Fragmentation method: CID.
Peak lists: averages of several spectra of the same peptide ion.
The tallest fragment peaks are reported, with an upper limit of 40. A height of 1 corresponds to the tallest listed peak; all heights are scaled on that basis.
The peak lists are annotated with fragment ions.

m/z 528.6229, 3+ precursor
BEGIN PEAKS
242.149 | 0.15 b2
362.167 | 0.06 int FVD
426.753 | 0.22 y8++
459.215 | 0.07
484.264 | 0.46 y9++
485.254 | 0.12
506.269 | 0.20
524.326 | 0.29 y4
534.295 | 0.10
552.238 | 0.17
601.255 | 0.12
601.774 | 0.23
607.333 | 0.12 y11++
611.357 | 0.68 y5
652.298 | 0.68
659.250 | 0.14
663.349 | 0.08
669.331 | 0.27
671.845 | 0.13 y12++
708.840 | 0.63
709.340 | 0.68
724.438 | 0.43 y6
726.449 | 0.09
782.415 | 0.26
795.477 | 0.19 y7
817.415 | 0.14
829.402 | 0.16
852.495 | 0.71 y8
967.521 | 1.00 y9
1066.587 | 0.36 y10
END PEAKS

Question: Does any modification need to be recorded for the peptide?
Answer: No modifications to list.

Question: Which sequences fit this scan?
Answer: IQEFVDGALSHIVR, 99%

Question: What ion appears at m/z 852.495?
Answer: The peak at m/z 852.495 comes from y8, that is, the last 8 residues (GALSHIVR), charge 1+.